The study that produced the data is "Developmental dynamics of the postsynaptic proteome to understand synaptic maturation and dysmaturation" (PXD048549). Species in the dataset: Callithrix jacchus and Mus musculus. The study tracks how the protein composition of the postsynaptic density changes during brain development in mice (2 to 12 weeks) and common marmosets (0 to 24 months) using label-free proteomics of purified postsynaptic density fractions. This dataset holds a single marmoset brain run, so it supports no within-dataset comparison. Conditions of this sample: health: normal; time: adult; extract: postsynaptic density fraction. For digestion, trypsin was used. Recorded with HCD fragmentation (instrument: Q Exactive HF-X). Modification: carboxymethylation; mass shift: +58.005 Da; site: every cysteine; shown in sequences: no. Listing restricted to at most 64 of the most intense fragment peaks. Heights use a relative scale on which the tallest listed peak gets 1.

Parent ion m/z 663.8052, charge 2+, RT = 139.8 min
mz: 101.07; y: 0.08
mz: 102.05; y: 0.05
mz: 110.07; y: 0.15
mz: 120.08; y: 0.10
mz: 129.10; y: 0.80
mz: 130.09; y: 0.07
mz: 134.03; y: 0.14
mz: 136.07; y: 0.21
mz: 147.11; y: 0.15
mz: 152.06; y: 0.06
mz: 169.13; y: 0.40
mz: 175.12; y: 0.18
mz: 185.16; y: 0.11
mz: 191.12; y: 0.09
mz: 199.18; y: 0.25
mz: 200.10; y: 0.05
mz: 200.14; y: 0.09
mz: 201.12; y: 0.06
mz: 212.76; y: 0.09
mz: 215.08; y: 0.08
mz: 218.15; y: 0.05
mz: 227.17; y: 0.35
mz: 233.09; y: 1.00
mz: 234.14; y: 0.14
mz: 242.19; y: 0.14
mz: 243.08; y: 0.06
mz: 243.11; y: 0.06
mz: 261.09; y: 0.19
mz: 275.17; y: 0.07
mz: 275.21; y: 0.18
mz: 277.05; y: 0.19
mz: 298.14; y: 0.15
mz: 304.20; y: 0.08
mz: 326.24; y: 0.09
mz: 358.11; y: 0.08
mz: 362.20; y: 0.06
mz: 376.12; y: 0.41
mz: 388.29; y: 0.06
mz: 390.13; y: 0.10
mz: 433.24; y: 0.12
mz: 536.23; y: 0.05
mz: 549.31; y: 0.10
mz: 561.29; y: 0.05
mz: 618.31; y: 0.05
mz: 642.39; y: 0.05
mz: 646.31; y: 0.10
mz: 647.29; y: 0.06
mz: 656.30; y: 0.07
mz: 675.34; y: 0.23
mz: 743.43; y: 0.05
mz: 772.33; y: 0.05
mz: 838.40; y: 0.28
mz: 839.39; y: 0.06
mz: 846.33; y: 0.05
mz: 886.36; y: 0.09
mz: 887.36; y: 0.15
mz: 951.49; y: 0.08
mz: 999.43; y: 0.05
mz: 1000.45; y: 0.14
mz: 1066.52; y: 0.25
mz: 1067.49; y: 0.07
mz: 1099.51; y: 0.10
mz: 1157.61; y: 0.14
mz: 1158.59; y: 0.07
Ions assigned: 147.11 (y1); 234.14 (y2); 362.20 (y3); 433.24 (y4); 675.34 (y6); 838.40 (y7); 951.49 (y8); 1066.52 (y9); 261.09 (b2); 376.12 (b3); 129.10 (y1-H2O); 130.09 (y1-NH3); 243.08 (b2-H2O); 358.11 (b3-H2O); 134.03 (a1); 233.09 (a2); 101.07 (Q immonium); 136.07 (Y immonium)
Call: CVDLYNQAQSK
Probability: 0.99
PTMs: only the fixed ones
Molecular formula: C55H87N15O21S
Theoretical neutral mass: 1325.5922 Da
Share of listed intensity explained: 48%
Bonds covered: 8 of 10
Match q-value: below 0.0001
Observed mass: 1325.596 Da